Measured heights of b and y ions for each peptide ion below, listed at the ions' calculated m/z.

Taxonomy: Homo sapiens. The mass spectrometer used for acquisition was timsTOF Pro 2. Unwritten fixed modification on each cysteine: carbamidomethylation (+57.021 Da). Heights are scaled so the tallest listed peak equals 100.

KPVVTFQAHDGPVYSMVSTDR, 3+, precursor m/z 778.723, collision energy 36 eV
226.155 100.0 "b2"
325.223 41.3 "b3"
354.671 40.5 "y6^2"
391.194 62.8 "y3"
478.226 74.4 "y4"
504.785 84.3 "b9^2"
562.298 69.4 "b10^2"
577.779 61.1 "y10^2"
672.408 57.9 "b6"
688.870 99.2 "b13^2"
708.334 52.9 "y6"
732.333 73.5 "y13^2"
767.851 58.7 "y14^2"
770.401 57.0 "b14^2"
795.367 38.0 "y7"
800.466 58.7 "b7"
813.917 78.5 "b15^2"
871.504 38.8 "b8"
879.438 38.8 "b16^2"
905.415 64.5 "y16^2"
928.972 46.3 "b17^2"
955.939 78.5 "y17^2"
958.430 44.6 "y8"
972.488 72.7 "b18^2"
1005.473 74.4 "y18^2"
1008.562 7.4 "b9"
1055.007 24.0 "y19^2"
1103.533 42.1 "y20^2"
1154.551 33.9 "y10"
1180.611 51.2 "b11"
1211.573 38.0 "y11"
1326.599 53.7 "y12"

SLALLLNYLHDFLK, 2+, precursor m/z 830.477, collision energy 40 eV
201.123 100.0 "b2"
272.160 83.5 "b3"
385.245 77.4 "b4"
407.265 62.6 "y3"
498.329 43.5 "b5"
611.413 53.0 "b6"
659.351 44.3 "y5"
772.435 66.9 "y6"
888.519 49.6 "b8"
935.499 57.4 "y7"
1049.542 40.0 "y8"
1162.625 53.9 "y9"
1253.689 33.9 "b11"
1275.710 9.6 "y10"
1388.794 20.0 "y11"
1459.831 39.1 "y12"

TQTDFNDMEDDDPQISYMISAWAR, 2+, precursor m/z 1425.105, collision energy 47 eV
432.235 81.3 "y3"
590.305 100.0 "y5"
593.257 69.3 "b5"
703.389 57.3 "y6"
707.299 42.7 "b6"
822.326 28.0 "b7"
834.429 62.6 "y7"
953.367 78.7 "b8"
997.492 70.7 "y8"
1082.410 65.3 "b9"
1084.524 64.0 "y9"
1197.436 65.3 "b10"
1197.609 93.3 "y10"
1312.463 49.3 "b11"
1422.720 46.7 "y12"
1427.490 64.0 "b12"

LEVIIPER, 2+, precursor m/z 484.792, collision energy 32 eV
243.134 94.0 "b2"
304.162 42.8 "y2"
342.202 31.5 "b3"
401.214 47.6 "y3"
514.298 32.7 "y4"
627.382 45.8 "y5"
726.451 100.0 "y6"
855.493 47.0 "y7"

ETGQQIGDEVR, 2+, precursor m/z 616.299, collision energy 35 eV
274.187 16.7 "y2"
288.119 13.3 "b3"
403.230 17.8 "y3"
416.178 33.9 "b4"
518.257 44.4 "y4"
544.236 33.3 "b5"
575.278 16.1 "y5"
657.320 34.4 "b6"
688.362 92.2 "y6"
816.421 100.0 "y7"
944.480 25.6 "y8"
1001.501 25.0 "y9"
1057.480 47.8 "b10"

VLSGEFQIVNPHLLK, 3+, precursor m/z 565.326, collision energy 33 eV
260.197 37.5 "y2"
300.192 51.3 "b3"
304.200 93.1 "y5^2"
357.213 18.8 "b4"
373.281 6.9 "y3"
486.256 49.4 "b5"
510.340 65.6 "y4"
604.861 26.2 "y10^2"
607.393 100.0 "y5"
633.324 28.1 "b6"
721.436 75.0 "y6"
761.383 12.5 "b7"
820.504 81.2 "y7"
874.467 44.4 "b8"
933.588 82.5 "y8"
1061.647 26.9 "y9"
1208.715 21.9 "y10"
1394.779 30.0 "y12"

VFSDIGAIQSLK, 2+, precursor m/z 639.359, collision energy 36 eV
247.144 31.9 "b2"
334.176 7.6 "b3"
347.229 49.6 "y3"
475.287 58.8 "y4"
588.372 31.9 "y5"
659.409 31.9 "y6"
690.346 42.0 "b7"
716.430 95.8 "y7"
829.514 47.1 "y8"
944.541 100.0 "y9"
1031.573 51.3 "y10"
1178.642 8.4 "y11"

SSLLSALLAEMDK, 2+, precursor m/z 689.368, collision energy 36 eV
288.155 95.4 "b3"
393.180 38.0 "y3"
401.239 52.8 "b4"
488.271 38.9 "b5"
522.223 41.7 "y4"
593.260 23.1 "y5"
672.393 37.0 "b7"
706.344 85.2 "y6"
819.428 25.0 "y7"
890.465 21.3 "y8"
977.497 100.0 "y9"
1090.581 60.2 "y10"
1203.665 35.2 "y11"

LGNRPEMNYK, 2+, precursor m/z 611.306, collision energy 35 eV
310.176 41.1 "y2"
424.219 33.0 "y3"
441.257 84.8 "b4"
667.352 42.0 "b6"
684.302 33.9 "y5"
781.355 62.5 "y6"
798.393 100.0 "b7"
912.436 17.0 "b8"
1075.499 8.0 "b9"
1108.520 49.1 "y9"

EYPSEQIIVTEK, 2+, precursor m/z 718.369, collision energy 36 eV
293.113 33.1 "b2"
377.203 100.0 "y3"
476.271 38.4 "y4"
589.356 54.3 "y5"
702.440 36.4 "y6"
830.498 39.1 "y7"
959.541 45.0 "y8"
1046.573 11.9 "y9"
1143.626 50.3 "y10"

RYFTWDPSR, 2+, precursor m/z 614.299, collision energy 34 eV
359.204 73.1 "y3"
754.367 43.3 "b5"
869.394 100.0 "b6"
908.426 8.7 "y7"
1053.479 26.9 "b8"

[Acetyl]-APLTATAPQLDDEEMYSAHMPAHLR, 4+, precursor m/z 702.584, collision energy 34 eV
861.451 73.8 "y7"
1021.957 100.0 "y17^2"
1192.033 36.9 "b22^2"
1192.044 64.1 "y21^2"

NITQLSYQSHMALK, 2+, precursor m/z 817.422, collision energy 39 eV
260.197 67.3 "y2"
329.182 81.8 "b3"
331.234 74.6 "y3"
462.274 36.4 "y4"
570.325 96.4 "b5"
599.333 52.7 "y5"
657.357 100.0 "b6"
686.365 54.5 "y6"
814.424 98.2 "y7"
977.487 58.2 "y8"
1064.519 56.3 "y9"
1177.603 67.3 "y10"
1303.610 41.8 "b11"
1406.710 83.6 "y12"

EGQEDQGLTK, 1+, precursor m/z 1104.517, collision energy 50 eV
418.266 72.2 "y4"
546.325 100.0 "y5"
661.352 11.3 "y6"
744.279 64.9 "b7"
857.364 9.3 "b8"
918.453 51.6 "y8"
958.411 48.5 "b9"
975.474 50.5 "y9"